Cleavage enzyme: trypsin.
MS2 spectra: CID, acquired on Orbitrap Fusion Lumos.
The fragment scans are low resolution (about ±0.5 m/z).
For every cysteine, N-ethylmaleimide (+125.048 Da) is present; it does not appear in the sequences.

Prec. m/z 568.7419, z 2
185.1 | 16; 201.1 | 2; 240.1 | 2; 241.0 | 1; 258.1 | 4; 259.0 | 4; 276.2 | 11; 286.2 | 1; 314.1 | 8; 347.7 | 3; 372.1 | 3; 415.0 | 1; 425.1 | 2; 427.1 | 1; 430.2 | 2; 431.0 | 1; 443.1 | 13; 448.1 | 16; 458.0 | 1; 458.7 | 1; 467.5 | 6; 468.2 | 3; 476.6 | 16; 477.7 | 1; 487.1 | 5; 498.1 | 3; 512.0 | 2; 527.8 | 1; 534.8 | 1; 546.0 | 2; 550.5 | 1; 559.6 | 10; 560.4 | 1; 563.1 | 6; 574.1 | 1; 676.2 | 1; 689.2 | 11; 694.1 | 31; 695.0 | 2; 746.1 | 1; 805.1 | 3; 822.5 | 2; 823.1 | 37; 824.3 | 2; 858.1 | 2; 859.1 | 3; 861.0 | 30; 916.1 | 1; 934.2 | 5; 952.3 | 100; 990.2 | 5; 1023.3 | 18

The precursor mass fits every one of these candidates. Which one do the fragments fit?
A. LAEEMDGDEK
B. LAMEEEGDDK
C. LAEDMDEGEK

A

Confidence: 99%
Peak assignments: b2 at 185.1, y2-H2O at 258.1, y2-NH3 at 259.0, y2 at 276.2, b3 at 314.1, y6++ at 347.7, b4 at 443.1, y4 at 448.1, y8-H2O++ at 467.5, y8++ at 476.6, y9++ at 512.0, precursor-H2O++ at 559.6, y5 at 563.1, b6 at 689.2, y6 at 694.1, y6 M+1 at 695.0, y7-H2O at 805.1, y7 at 823.1, y7 M+1 at 824.3, b8 at 861.0, y8-H2O at 934.2, y8 at 952.3, b9 at 990.2, y9 at 1023.3